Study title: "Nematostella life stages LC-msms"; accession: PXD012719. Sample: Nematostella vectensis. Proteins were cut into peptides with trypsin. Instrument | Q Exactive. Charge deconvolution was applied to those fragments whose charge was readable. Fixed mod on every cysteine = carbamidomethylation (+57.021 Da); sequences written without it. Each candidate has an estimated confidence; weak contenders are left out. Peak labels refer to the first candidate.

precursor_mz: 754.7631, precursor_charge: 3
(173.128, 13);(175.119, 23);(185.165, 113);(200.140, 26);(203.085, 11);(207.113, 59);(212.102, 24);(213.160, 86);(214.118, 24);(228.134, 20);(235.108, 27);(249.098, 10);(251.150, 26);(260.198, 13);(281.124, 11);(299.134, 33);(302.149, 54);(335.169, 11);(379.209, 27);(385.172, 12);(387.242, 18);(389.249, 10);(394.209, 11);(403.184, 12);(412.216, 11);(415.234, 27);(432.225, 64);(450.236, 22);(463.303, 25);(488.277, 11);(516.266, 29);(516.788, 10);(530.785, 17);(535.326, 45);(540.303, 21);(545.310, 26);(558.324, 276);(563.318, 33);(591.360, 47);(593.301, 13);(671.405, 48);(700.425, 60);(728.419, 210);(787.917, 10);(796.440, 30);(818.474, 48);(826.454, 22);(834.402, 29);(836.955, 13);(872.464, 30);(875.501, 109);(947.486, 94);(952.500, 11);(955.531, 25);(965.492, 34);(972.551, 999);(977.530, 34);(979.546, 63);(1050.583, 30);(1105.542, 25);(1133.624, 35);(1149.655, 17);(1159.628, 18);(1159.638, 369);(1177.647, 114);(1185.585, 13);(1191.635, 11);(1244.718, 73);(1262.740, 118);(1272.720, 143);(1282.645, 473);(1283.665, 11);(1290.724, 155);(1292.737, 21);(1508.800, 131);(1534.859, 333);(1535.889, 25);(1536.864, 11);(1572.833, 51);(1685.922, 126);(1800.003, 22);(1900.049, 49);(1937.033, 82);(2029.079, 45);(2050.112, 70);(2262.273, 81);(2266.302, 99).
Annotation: y2 +LK (260.198), y5 +PNS (558.324), y6 +L (671.405), y7 +F (818.474), y8 +G (875.501), y9 +P (972.551), y15 (1534.859), y18 +HQH (1937.033), y19 +L (2050.112), b2 +VI (213.160), b4 +LH (463.303), b5 +Q (591.360), b6 +H (728.419), b9 +PPG (979.546), b11 +PT (1177.647), b12 +I (1290.724), b15++ +PGF (796.440), y9-NH3 (955.531), b11-H2O (1159.638), b12-H2O (1272.720), b15-NH3++ (787.917), a2 (185.165), a6 (700.425), a11 (1149.655), a12 (1262.740), precursor (2262.273), int PN (212.102), int LH (251.150), int PNS-H2O (281.124), int PNS (299.134), int PGF (302.149), int LHQ (379.209), int HQH (403.184), int LPNS (412.216), int IPGF (415.234), int PPGPT (450.236), int LHQH (516.266), int PPGPTI (563.318)
Peptide matches:
- VILHQHPPGPTIPGFLPNSLK (confidence 99%)
Modified residues: none | Formula: C107H168N28O26 | Theoretical neutral mass: 2261.2685 Da | Precursor error: -0.4 ppm | Backbone bonds with an ion: 13 of 20 | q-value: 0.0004 | Protein's organism: Nematostella vectensis | Neutral mass: 2261.267 Da